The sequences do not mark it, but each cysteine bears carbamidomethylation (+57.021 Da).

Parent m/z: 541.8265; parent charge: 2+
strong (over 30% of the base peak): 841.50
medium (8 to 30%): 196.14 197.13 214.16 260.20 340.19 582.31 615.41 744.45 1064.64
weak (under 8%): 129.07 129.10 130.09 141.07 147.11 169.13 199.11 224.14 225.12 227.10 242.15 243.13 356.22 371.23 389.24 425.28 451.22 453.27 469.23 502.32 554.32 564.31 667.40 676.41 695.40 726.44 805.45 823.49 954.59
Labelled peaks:
- y7, 841.50
- a2, 214.16
- internal-PELLE, 582.31
- y5, 615.41
- y6, 744.45
- internal-LPE, 340.19
- y2, 260.20
- b2-H2O, 224.14
- internal-PE, 227.10
- b2, 242.15
- internal-PELLEL, 695.40
- y4, 502.32
- b7-H2O, 805.45
- internal-LPEL, 453.27
- y3, 389.24
- y7-H2O, 823.49
- y1, 147.11
- y3-H2O, 371.23
- internal-PE-CO, 199.11
- b4-NH3, 451.22
- internal-ELL, 356.22
- b2-NH3, 225.12
- b5-NH3, 564.31
- y1-H2O, 129.10
- y6-H2O, 726.44
- y8, 954.59
- y1-NH3, 130.09
- b6-H2O, 676.41
Assignment: QLPELLELK [very high]
PTMs: none
Formula: C50H87N11O15
Calculated mass: 1081.6383 Da
Precursor mass error: +0.1 ppm
Matched intensity: 83%
Bond coverage: 8 of 8
Protein match: Cohesin subunit SA-1 isoform X1 (LOC113498292, A0A7E5W0K6)
Protein positions: 1011-1019
Species: Trichoplusia ni
Stretches of unproven order: none

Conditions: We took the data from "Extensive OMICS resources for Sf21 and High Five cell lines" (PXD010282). The study's record names Spodoptera frugiperda and Trichoplusia ni. Proteolysis: trypsin. The peak lists were processed by MaxQuant, which moves fragments of known charge to their 1+ m/z.